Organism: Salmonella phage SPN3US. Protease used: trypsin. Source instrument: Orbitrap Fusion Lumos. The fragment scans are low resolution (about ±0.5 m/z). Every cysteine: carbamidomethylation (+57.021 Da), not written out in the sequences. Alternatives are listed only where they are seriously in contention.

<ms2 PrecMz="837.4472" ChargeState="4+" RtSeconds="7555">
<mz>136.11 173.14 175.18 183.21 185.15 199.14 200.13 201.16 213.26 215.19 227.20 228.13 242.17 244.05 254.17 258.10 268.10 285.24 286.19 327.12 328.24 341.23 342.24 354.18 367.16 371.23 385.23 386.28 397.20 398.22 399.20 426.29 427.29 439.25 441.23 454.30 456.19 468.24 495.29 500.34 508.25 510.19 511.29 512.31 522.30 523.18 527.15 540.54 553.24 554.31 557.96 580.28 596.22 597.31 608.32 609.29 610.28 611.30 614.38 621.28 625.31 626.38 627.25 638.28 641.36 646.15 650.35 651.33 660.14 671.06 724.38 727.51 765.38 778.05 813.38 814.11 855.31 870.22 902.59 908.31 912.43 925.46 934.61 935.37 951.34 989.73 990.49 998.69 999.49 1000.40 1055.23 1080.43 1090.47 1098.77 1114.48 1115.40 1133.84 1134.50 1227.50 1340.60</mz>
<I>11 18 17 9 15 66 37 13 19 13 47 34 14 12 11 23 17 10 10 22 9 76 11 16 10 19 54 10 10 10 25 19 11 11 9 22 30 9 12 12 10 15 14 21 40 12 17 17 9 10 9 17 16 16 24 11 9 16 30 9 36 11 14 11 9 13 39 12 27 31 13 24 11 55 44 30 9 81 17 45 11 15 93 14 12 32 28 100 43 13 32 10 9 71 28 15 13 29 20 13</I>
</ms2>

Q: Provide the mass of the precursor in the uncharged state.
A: M = (m/z − 1.00728) × 4 = 3345.760 Da.

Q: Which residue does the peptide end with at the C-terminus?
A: Residue: arginine (R).

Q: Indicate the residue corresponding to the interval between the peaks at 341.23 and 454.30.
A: The peaks are 113.07 apart, matching leucine or isoleucine (L/I) with residue mass 113.08.

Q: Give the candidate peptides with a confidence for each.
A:
1. IINIGNPDNEASIQELATLLLDSFDKHPLR, probability 99%

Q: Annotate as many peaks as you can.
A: y1 +R = 175.18 | y3 +PL = 385.23 | y4 +H = 522.30 | y5 +K = 650.35 | y6 +D = 765.38 | y7 +F = 912.43 | y8 +S = 999.49 | y8²⁺ = 500.34 | y9 +D = 1114.48 | y9²⁺ = 557.96 | y10 +L = 1227.50 | y10²⁺ = 614.38 | y11 +L = 1340.60 | y11²⁺ = 671.06 | y12²⁺ +L = 727.51 | y13²⁺ +T = 778.05 | y14²⁺ +A = 813.38 | y15²⁺ +L = 870.22 | y16²⁺ +E = 934.61 | y17²⁺ +Q = 998.69 | y18²⁺ +I = 1055.23 | y19²⁺ +S = 1098.77 | y24³⁺ = 908.31 | b2 +II = 227.20 | b3 +N = 341.23 | b4 +I = 454.30 | b6 +GN = 625.31 | b10 = 1080.43 | b6-NH3 = 608.32 | a2 = 199.14 | a4 = 426.29 | a6 = 597.31 | b11-NH3 or y20²⁺ = 1134.50 | y3+i = 386.28 | y4+i = 523.18 | b6-NH3+i = 609.29 | b6+i = 626.38 | y5+i = 651.33 | y8+i = 1000.40 | y9+i = 1115.40

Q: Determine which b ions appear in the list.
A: b2, b3, b4, b6 and b10.